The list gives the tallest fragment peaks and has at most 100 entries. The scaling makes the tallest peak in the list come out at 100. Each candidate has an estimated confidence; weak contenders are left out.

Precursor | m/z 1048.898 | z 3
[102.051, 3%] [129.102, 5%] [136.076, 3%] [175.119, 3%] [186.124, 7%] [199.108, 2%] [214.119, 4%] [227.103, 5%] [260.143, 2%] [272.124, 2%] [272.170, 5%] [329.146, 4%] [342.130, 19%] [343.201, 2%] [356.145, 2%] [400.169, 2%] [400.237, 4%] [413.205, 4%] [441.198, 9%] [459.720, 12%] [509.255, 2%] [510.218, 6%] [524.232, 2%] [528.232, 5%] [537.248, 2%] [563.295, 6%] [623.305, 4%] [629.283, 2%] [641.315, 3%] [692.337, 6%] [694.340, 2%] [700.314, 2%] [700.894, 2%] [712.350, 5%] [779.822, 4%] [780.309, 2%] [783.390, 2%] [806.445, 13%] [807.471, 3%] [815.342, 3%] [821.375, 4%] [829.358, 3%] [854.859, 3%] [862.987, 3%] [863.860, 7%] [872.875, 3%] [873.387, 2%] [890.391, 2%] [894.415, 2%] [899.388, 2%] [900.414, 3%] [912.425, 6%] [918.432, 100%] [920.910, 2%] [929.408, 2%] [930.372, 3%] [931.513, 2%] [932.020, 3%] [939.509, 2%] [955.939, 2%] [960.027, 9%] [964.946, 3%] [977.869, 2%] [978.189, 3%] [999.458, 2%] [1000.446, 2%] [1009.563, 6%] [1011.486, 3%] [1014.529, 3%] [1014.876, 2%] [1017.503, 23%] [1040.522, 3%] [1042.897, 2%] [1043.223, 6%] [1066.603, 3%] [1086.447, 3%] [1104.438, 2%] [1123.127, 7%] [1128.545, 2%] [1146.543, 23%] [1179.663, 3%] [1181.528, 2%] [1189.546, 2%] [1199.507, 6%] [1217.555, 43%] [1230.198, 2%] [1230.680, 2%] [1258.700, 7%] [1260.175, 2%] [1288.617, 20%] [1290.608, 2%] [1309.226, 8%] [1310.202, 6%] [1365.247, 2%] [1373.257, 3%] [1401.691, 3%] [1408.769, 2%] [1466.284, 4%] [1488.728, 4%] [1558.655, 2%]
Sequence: NVDAQTGTINIVGHIPNPNLTLRPGMFVR (near certain)
PTMs: none; Elemental formula: C138H226N42O40S; Share of listed intensity explained: 19%; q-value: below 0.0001; Protein: Efflux transporter, RND family, MFP subunit (Amuc_2041, B2UP80); Position in protein: 263-291; Measured neutral mass: 3143.672 Da; Residues the ladder does not order: N1-V2, N10-I11, P16-N17, P18-V28
Annotated peaks:
175.12  y1+
186.12  a2+
214.12  b2+
329.15  b3+
629.28  b6+
700.89  y12++
806.45  y14++
862.99  y15++
931.51  y16++
932.02  y16++ M+1
960.03  y17++
1009.56  y18++
1042.90  precursor-H2O+++
1043.22  precursor-NH3+++
1123.13  y20++
1179.66  y21++
1230.20  y22++
1258.70  y23++
1260.18  b24-NH3++
1309.23  y24++
1373.26  y25++
1408.77  y26++
1466.28  y27++
Likely co-fragmented peptide: MKNYYDDSSLPEDVSLAAEVPEEYGAPR [z=3] - b2+ 260.14, y2+ 272.17, b4+ 537.25, y5+ 563.30, y6+ 692.34, b5+ 700.31, b6+ 815.34, y7+ 821.38, y8+ 918.43, b7+ 930.37, y9+ 1017.50, b9+ 1104.44, y10+ 1146.54, y12+ 1288.62, y14+ 1488.73

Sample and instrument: This sample is of Akkermansia muciniphila ATCC BAA-835 origin. Conditions of this sample: strain: MucT (ATCC BAA-835); material: cells; medium: basal medium; treatment: vehicle control; time: 12 h. Proteolytic enzyme: trypsin. Mass spectrometer: Orbitrap Exploris 480. Fragmentation method: HCD.